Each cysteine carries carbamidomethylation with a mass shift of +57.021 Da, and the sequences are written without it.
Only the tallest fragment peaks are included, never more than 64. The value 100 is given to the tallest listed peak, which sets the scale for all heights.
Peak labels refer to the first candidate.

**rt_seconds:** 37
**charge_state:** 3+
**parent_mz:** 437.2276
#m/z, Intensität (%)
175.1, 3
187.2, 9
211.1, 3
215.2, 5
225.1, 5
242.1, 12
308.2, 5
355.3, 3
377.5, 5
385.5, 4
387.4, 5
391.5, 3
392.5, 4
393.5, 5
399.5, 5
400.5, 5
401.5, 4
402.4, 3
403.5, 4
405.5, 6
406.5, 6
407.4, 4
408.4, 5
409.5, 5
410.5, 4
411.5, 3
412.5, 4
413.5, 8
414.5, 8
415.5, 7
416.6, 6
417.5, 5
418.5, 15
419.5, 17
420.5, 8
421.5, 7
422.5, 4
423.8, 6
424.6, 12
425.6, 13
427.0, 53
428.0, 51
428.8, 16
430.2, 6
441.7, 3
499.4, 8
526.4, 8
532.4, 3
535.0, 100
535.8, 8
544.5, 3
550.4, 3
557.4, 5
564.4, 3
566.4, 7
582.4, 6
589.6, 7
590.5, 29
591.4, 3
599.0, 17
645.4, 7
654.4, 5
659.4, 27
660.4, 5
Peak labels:
y4 526.4
y5 654.4
y9²⁺ 535.0
y10²⁺ 599.0
b2 242.1
b5 557.4
Best candidate: LQADEVQLHQ[Deamidated]K - high / LQADEVQ[Deamidated]LHQK - very low
The peaks do not settle the modification site.
Molecular formula: C56H92N16O20; Calculated monoisotopic mass: 1308.6674 Da; Error: -4.9 ppm; Intensity explained: 23%; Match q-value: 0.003; Measured neutral mass: 1308.661 Da

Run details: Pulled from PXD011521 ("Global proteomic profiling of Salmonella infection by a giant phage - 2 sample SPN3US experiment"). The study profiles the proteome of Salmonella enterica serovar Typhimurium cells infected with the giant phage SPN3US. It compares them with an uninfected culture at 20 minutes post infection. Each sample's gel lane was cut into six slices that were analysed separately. Cleaved with trypsin. The mass spectrometer used for acquisition was LTQ Orbitrap Velos. The fragment scans are low resolution (about ±0.5 m/z).